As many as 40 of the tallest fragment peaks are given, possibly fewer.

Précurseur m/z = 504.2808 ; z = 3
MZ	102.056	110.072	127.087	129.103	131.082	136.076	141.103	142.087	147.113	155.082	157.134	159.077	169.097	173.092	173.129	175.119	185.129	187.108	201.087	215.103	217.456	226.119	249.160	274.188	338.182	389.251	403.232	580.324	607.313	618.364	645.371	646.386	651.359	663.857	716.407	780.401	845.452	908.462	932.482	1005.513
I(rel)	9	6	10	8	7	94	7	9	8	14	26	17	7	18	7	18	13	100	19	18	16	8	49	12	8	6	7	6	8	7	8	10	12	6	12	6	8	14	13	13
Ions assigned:
| m/z | ion |
|---|---|
| 147.11 | y1 |
| 389.25 | y2 |
| 646.39 | y5 |
| 607.31 | y10^2 |
| 663.86 | y11^2 |
| 185.13 | b2 |
| 129.10 | y1-18 |
| 157.13 | a2 |
| 102.06 | immonium E |
| 110.07 | immonium H |
Rank 1: LAISEDHVASVK(gg)K [0.90]
Elemental formula: C65H111N19O22; Intensity explained: 15%; Backbone bonds with an ion: 5 of 12

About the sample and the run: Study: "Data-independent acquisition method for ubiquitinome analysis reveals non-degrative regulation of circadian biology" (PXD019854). Species: Homo sapiens. Proteins were proteolysed with trypsin. Spectra were recorded on Q Exactive using HCD fragmentation.